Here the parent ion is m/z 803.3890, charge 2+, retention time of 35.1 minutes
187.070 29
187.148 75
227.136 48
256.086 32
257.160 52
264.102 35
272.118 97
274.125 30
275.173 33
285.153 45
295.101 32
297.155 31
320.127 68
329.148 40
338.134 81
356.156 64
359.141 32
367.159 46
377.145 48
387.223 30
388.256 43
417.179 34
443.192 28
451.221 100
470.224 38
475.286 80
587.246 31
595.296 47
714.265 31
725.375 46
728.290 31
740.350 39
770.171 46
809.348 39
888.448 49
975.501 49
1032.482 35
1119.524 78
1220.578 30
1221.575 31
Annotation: 275.173 -> y(2) +QK | 388.256 -> y(3) +I | 475.286 -> y(4) +S | 725.375 -> y(6) +SY | 888.448 -> y(7) +Y | 1032.482 -> y(9) +GS | 1119.524 -> y(10) +S | 1220.578 -> y(11) +T | 285.153 -> b(3) +IGN | 470.224 -> b(5)-NH3 | 257.160 -> a(3) | 338.134 -> internal SYS | 451.221 -> internal SYSI | 1221.575 -> y(11) 13C
Rank 1: IGNTTSGSYSYSIQK
P(correct): 99%
Modifications: none | Monoisotopic mass: 1604.7682 Da | Precursor mass error: -3.0 ppm | Cleavages seen: 9 of 14 | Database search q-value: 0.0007 | Protein match: Dimethylglycine dehydrogenase, mitochondrial (Dmgdh, Q63342) | Location: 790-804 | Neutral mass: 1604.763 Da | Peptide ends: one end was not made by the enzyme | Order taken from the database: I1-N3, G7-S8, S10-Y11, Q14-K15

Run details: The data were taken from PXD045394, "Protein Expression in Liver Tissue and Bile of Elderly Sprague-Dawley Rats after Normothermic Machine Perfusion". Taxon: Rattus norvegicus. Sample details: strain: Sprague-Dawley; material: liver tissue. Proteolysis was carried out with trypsin. Instrument | impact II.